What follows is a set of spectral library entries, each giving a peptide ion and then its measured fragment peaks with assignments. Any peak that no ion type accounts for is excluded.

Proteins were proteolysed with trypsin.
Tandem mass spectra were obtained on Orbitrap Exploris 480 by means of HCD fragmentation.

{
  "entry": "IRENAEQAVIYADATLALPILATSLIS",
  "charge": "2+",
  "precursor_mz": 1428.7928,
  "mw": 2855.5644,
  "mzs": [183.1491, 211.1438, 324.2278, 373.2079, 395.2652, 496.3128, 583.3438, 713.3567, 737.3685, 772.8915, 814.4075, 823.4122, 841.4154, 870.9498, 879.9550, 906.4671, 906.9679, 912.4525, 914.5551, 915.4682, 972.0166, 983.5255, 1011.5208, 1096.6079, 1124.6047, 1287.6671, 1358.7059, 1473.7335, 1544.7701, 1645.8230, 1730.9171, 1758.9116, 1829.9363, 1915.0234, 1943.0181],
  "intensities": [22, 36, 44, 8, 37, 20, 12, 12, 9, 9, 37, 21, 11, 24, 9, 9, 12, 15, 23, 34, 11, 14, 53, 18, 67, 29, 21, 38, 15, 13, 10, 25, 41, 30, 100],
  "ion": ["internal LP-CO", "internal LP", "internal LPI", "internal LATS", "internal LALP", "internal PILAT", "internal PILATS", "b6", "b13^2+", "b14^2+", "b15-H2O^2+", "b15^2+", "b7", "b16-H2O^2+", "b16^2+", "b17-H2O^2+", "b17-NH3^2+", "b8", "y9", "b17^2+", "b18^2+", "a9", "b9", "a10", "b10", "b11", "b12", "b13", "b14", "b15", "a16", "b16", "b17", "a18", "b18"]
}
ID confidence: very strong, 99%

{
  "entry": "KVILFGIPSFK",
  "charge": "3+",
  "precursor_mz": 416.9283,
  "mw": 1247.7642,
  "mzs": [120.0807, 129.1023, 130.0864, 147.1131, 157.0974, 167.0817, 185.0921, 200.1765, 205.0967, 210.1605, 213.1604, 227.1755, 233.1650, 239.6364, 261.1610, 276.1706, 294.1813, 313.2632, 314.1494, 318.1806, 323.2441, 332.1606, 341.2554, 363.2058, 381.2122, 426.3444, 431.2646, 454.3385, 460.2552, 478.2654, 630.4365, 640.4200, 648.3715, 658.4293, 795.4461],
  "intensities": [78, 24, 8, 22, 9, 12, 18, 3, 2, 3, 3, 6, 4, 41, 4, 5, 33, 3, 10, 4, 2, 7, 8, 3, 31, 6, 8, 23, 8, 100, 10, 5, 9, 34, 2],
  "ion": ["immonium F", "y1-H2O", "y1-NH3", "y1", "internal PS-CO", "internal PS-H2O", "internal PS", "a2", "internal FG", "b2-H2O", "internal VI", "internal IL", "internal LF-CO", "y4^2+", "internal LF", "y2-H2O", "y2", "a3", "internal PSF-H2O", "internal LFG", "b3-H2O", "internal PSF", "b3", "y3-H2O", "y3", "a4", "internal ILFG", "b4", "y4-H2O", "y4", "a6", "b6-H2O", "y6", "b6", "y7"]
}
ID confidence: very strong, 99%

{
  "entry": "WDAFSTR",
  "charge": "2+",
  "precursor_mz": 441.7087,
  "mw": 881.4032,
  "mzs": [120.0807, 158.0926, 159.0918, 175.1190, 259.1404, 276.1664, 302.1138, 346.1731, 363.1987, 433.1947, 510.2657, 581.3030, 696.3298],
  "intensities": [35, 16, 100, 67, 10, 17, 8, 8, 25, 6, 33, 70, 91],
  "ion": ["immonium F", "y1-NH3", "immonium W", "y1", "y2-NH3", "y2", "b2", "y3-NH3", "y3", "prec-NH3^2+", "y4", "y5", "y6"]
}
ID confidence: very strong, 99%

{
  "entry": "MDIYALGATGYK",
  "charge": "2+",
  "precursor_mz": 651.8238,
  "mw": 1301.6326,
  "mzs": [129.1019, 130.0866, 136.0760, 147.1134, 219.0804, 247.0749, 360.1599, 468.2422, 596.3030, 709.3876, 780.4330, 943.4842],
  "intensities": [55, 13, 100, 38, 16, 48, 13, 11, 22, 22, 34, 38],
  "ion": ["y1-H2O", "y1-NH3", "immonium Y", "y1", "a2", "b2", "b3", "y4", "y6", "y7", "y8", "y9"]
}
ID confidence: very strong, 99%